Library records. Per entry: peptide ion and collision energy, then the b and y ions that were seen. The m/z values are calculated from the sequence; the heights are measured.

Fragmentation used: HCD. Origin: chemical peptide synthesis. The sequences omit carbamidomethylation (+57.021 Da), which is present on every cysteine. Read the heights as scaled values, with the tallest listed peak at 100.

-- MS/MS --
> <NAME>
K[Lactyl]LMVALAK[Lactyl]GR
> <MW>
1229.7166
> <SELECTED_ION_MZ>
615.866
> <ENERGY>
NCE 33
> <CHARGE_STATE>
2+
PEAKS
175.119 5 "y1"; 232.140 4 "y2"; 314.207 33 "b2"
432.257 5 "y3"; 445.248 33 "b3"; 503.294 15 "y4"
544.316 3 "b4"; 615.353 39 "b5"; 616.378 21 "y5"
687.415 55 "y6"; 728.438 1 "b6"; 786.483 45 "y7"
917.524 100 "y8"; 1030.608 17 "y9"

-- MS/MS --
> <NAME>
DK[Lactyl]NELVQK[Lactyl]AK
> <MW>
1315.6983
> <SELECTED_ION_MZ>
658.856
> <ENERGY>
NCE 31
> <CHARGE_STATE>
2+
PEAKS
147.113 93 "y1"; 316.150 85 "b2"; 418.266 41 "y3"
430.193 34 "b3"; 546.325 60 "y4"; 550.285 23 "b8++"
559.236 31 "b4"; 585.804 2 "b9++"; 601.343 4 "y9++"
645.393 61 "y5"; 672.320 12 "b5"; 758.477 68 "y6"
887.520 33 "y7"; 899.447 4 "b7"; 1001.563 100 "y8"
1099.563 3 "b8"; 1170.600 1 "b9"; 1201.679 1 "y9"

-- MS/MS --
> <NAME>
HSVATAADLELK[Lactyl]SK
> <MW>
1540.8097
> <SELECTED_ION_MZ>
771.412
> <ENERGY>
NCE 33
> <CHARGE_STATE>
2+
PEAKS
147.113 44 "y1"; 225.098 100 "b2"; 234.145 41 "y2"
324.167 29 "b3"; 395.204 19 "b4"; 433.722 6 "b9++"
434.261 35 "y3"; 547.345 29 "y4"; 567.289 9 "b6"
638.326 7 "b7"; 676.388 13 "y5"; 753.353 48 "b8"
789.472 19 "y6"; 866.437 12 "b9"; 904.499 13 "y7"
975.536 29 "y8"; 995.479 34 "b10"; 1046.573 29 "y9"
1108.563 19 "b11"; 1147.620 38 "y10"; 1218.658 47 "y11"
1308.679 4 "b12"; 1317.726 43 "y12"; 1404.758 38 "y13"

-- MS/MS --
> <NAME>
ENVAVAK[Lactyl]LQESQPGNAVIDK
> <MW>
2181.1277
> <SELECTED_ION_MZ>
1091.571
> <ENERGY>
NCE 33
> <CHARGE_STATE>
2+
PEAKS
147.113 8 "y1"; 244.093 24 "b2"; 262.140 15 "y2"
343.161 27 "b3"; 375.224 19 "y3"; 414.198 28 "b4"
474.292 14 "y4"; 513.267 12 "b5"; 545.329 9 "y5"
584.304 11 "b6"; 659.372 5 "y6"; 685.352 4 "b12++"
716.394 3 "y7"; 784.420 13 "b7"; 813.446 100 "y8"
897.504 7 "b8"; 941.505 4 "y9"; 1028.537 19 "y10"
1157.580 13 "y11"; 1285.638 15 "y12"; 1398.722 18 "y13"
1598.838 8 "y14"; 1669.875 13 "y15"

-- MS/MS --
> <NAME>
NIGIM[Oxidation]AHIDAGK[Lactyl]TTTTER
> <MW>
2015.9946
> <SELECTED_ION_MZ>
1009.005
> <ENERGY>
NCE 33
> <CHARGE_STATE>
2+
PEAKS
175.119 28 "y1"; 228.134 41 "b2"; 285.156 41 "b3"
398.240 9 "b4"; 607.305 9 "y5"; 701.352 20 "y12++"
708.352 17 "y6"; 736.871 5 "y13++"; 753.371 14 "b7"
810.388 10 "y14++"; 866.455 8 "b8"; 866.930 7 "y15++"
895.441 13 "y16++"; 908.468 8 "y7"; 951.983 7 "y17++"
965.490 24 "y8"; 981.482 5 "b9"; 1036.527 53 "y9"
1151.554 100 "y10"; 1264.638 67 "y11"; 1401.697 44 "y12"
1472.734 25 "y13"; 1619.769 5 "y14"

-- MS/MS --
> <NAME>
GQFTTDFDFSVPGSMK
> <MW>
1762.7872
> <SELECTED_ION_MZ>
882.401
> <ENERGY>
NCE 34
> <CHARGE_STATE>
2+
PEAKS
147.113 15 "y1"; 186.087 31 "b2"; 278.153 5 "y2"
333.156 8 "b3"; 365.185 6 "y3"; 422.207 6 "y4"
519.260 100 "y5"; 618.328 7 "y6"; 705.360 7 "y7"
852.428 9 "y8"; 967.455 7 "y9"; 1229.551 6 "y11"
1330.598 4 "y12"; 1431.646 3 "y13"

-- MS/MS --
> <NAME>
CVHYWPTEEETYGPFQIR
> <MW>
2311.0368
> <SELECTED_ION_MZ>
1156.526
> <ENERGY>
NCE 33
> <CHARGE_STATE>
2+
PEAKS
175.119 6 "y1"; 260.106 2 "b2"; 288.203 2 "y2"
397.165 100 "b3"; 416.262 2 "y3"; 560.229 39 "b4"
563.330 1 "y4"; 660.383 3 "y5"; 717.404 8 "y6"
746.308 12 "b5"; 783.875 1 "y13++"; 843.361 1 "b6"
876.915 1 "y14++"; 880.468 4 "y7"; 981.515 9 "y8"
1026.976 2 "y16++"; 1110.558 7 "y9"; 1239.600 7 "y10"
1368.643 3 "y11"; 1469.691 5 "y12"; 1566.743 76 "y13"
1752.823 25 "y14"; 1915.886 10 "y15"

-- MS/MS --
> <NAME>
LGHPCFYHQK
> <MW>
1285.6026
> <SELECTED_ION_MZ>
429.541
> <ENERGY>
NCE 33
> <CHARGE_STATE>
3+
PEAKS
147.113 14 "y1"; 171.113 10 "b2"; 206.619 6 "y3++"
275.171 26 "y2"; 288.150 3 "y4++"; 308.172 55 "b3"
405.224 2 "b4"; 412.230 68 "y3"; 441.700 6 "y6++"
490.226 53 "y7++"; 558.756 3 "y8++"; 565.255 12 "b5"
575.294 29 "y4"; 587.267 4 "y9++"; 712.324 8 "b6"
722.362 31 "y5"; 875.387 4 "b7"; 882.393 48 "y6"
979.445 100 "y7"

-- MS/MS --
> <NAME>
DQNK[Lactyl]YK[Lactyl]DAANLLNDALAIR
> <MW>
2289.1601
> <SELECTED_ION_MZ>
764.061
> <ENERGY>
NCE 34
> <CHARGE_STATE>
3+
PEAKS
175.119 38 "y1"; 244.093 13 "b2"; 288.203 12 "y2"
358.136 5 "b3"; 359.240 19 "y3"; 443.261 4 "y8++"
461.219 8 "b6++"; 472.324 13 "y4"; 518.733 13 "b7++"
543.361 41 "y5"; 554.251 7 "b8++"; 558.252 37 "b4"
658.388 23 "y6"; 721.315 14 "b5"; 772.431 100 "y7"
885.515 88 "y8"; 921.431 11 "b6"; 998.599 22 "y9"
1036.458 9 "b7"; 1112.642 26 "y10"; 1178.532 7 "b9"
1183.679 10 "y11"; 1292.575 5 "b10"

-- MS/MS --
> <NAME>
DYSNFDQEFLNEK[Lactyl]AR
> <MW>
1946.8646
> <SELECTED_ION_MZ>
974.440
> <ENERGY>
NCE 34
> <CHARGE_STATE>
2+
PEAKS
175.119 49 "y1"; 246.156 25 "y2"; 279.098 44 "b2"
366.130 13 "b3"; 446.272 40 "y3"; 575.315 25 "y4"
627.241 16 "b5"; 689.358 61 "y5"; 802.442 53 "y6"
949.510 100 "y7"; 999.369 4 "b8"; 1078.553 66 "y8"
1206.611 66 "y9"; 1321.638 79 "y10"; 1468.707 27 "y11"
1582.750 9 "y12"; 1669.782 5 "y13"

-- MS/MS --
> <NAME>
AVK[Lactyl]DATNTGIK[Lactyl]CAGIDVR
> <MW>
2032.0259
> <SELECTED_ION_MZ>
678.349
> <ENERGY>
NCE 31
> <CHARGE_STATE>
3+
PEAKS
171.113 18 "b2"; 175.119 62 "y1"; 251.653 1 "y4++"
274.187 100 "y2"; 279.150 1 "b5++"; 280.164 2 "y5++"
315.682 2 "y6++"; 329.674 3 "b6++"; 371.229 27 "b3"
386.695 1 "b7++"; 389.214 24 "y3"; 437.219 4 "b8++"
486.256 6 "b4"; 502.298 10 "y4"; 522.272 2 "b10++"
557.293 10 "b5"; 559.320 49 "y5"; 580.808 2 "y10++"
622.330 2 "b11++"; 630.357 53 "y6"; 658.341 16 "b6"
772.384 10 "b7"; 873.431 22 "b8"; 880.430 3 "b16++"
930.453 17 "b9"; 990.504 2 "y8"; 1043.537 13 "b10"
1103.588 1 "y9"; 1160.609 9 "y10"; 1243.653 2 "b11"
1375.700 1 "y12"

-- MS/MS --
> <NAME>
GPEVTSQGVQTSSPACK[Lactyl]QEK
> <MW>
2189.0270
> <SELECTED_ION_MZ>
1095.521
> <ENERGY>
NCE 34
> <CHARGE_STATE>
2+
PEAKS
147.113 11 "y1"; 155.081 41 "b2"; 284.124 100 "b3"
383.193 14 "b4"; 404.214 14 "y3"; 604.330 34 "y4"